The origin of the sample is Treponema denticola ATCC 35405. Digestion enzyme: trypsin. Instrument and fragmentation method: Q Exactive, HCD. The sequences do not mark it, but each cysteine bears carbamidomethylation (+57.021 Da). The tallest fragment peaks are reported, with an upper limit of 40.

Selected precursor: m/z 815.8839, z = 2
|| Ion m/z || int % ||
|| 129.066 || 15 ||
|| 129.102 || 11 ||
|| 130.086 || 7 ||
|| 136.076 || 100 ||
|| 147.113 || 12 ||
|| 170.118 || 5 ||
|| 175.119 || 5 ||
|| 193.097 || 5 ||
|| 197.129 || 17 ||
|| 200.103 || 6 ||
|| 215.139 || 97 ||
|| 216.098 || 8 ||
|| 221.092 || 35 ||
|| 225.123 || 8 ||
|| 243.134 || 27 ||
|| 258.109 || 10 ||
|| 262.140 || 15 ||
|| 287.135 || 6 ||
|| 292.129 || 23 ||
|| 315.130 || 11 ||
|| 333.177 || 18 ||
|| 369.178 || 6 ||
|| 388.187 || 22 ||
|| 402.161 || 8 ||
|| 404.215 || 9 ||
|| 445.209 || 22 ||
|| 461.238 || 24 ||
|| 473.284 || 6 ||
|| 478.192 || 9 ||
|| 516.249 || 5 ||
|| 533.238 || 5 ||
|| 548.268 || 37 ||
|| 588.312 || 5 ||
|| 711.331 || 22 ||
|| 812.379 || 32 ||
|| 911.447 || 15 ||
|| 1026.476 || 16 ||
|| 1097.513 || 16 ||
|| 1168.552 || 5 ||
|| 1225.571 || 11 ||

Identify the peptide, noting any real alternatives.
EIYGAADVTYSGAADK
Match probability: 0.99

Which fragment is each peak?
Imm-Y 136.076; a2 215.139; y6 548.268; internal YG 221.092; y8 812.379; b2 243.134; y5 461.238; internal YGA 292.129; b4-H2O 445.209; b3-H2O 388.187; y7 711.331; y3 333.177; y11 1097.513; y10 1026.476; internal GA 129.066; y9 911.447; y2 262.140; y1 147.113; y1-H2O 129.102; internal GAAD 315.130; y13 1225.571; internal AAD 258.109; y4 404.215; internal SGA 216.098; b2-H2O 225.123; y1-NH3 130.086; internal GAA 200.103; internal SGAA 287.135; b5-H2O 516.249; internal YG-CO 193.097; y12 1168.552

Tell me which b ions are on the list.
b2.

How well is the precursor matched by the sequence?
Using the theoretical m/z of 815.8834, one obtains an error of +0.6 ppm.

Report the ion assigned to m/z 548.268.
For m/z 548.268, the assignment is y6: the last 6 residues (SGAADK), charge 1+.

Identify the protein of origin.
Formate--tetrahydrofolate ligase (fhs, Q73RR6), residues 453 to 468.